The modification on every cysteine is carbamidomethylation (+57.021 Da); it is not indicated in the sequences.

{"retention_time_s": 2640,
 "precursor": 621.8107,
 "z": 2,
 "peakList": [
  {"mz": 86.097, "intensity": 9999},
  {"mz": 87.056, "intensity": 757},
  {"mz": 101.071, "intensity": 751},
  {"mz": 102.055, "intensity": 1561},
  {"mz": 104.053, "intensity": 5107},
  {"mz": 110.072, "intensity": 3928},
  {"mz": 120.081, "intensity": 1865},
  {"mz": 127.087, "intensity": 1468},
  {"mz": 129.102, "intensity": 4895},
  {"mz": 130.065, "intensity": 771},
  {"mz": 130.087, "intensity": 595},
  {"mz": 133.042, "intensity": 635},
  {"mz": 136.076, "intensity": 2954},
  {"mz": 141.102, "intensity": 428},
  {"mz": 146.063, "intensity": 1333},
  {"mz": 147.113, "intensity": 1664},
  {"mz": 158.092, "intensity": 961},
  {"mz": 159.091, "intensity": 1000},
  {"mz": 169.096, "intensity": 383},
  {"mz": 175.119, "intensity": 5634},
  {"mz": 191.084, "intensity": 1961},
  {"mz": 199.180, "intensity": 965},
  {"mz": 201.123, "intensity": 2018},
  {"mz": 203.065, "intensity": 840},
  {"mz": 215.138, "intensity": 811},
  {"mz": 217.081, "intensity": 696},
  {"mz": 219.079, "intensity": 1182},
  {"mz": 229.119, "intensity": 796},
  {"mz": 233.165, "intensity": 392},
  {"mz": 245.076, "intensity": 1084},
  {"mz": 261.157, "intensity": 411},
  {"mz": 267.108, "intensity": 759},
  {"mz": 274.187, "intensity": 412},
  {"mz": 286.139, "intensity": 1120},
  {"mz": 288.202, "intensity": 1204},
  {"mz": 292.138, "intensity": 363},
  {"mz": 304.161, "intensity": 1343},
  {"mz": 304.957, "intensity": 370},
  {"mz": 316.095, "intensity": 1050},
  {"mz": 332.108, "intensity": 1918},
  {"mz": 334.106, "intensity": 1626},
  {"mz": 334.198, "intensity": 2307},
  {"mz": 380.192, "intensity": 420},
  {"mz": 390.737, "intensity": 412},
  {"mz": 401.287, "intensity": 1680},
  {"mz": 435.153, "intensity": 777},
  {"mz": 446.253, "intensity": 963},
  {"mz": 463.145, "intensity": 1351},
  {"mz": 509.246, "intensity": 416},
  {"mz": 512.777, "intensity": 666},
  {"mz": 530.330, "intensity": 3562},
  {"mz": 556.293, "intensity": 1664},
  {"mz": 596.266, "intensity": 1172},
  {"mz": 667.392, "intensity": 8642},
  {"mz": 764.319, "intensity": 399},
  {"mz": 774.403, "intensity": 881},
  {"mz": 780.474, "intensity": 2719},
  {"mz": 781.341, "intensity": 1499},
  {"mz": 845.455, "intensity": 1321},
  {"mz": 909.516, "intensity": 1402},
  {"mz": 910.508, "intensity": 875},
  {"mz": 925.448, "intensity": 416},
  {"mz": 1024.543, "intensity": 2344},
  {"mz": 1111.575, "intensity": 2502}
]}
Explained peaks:
y1: 175.119
y2: 288.202
y3: 401.287
y4: 530.330
y5: 667.392
y5++: 334.198
y6: 780.474
y6++: 390.737
y7: 909.516
y8: 1024.543
y8++: 512.777
y9: 1111.575
y9++: 556.293
b2: 219.079
b3: 334.106
b4: 463.145
y1-NH3: 158.092
y7-H2O++: 446.253
b3-H2O: 316.095
a2: 191.084
a4: 435.153
int. SD: 203.065
int. DE-CO: 217.081
int. DE: 245.076
int. HE: 267.108
int. SDE: 332.108
int. EIH: 380.192
immonium L/I: 86.097
immonium E: 102.055
immonium M: 104.053
immonium H: 110.072
Match: MSDEIHEIIR
Probability correct: 99%
Also possible: none
Modifications: none | Matched intensity: 67% | Cleavages seen: 9 of 9 | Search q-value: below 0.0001 | Organism: Dreissena polymorpha | Observed mass: 1241.607 Da

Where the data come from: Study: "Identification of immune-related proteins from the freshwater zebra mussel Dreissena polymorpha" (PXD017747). The origin of the sample is Dreissena polymorpha. The proteins had been digested by trypsin. Spectra were acquired on Q Exactive HF.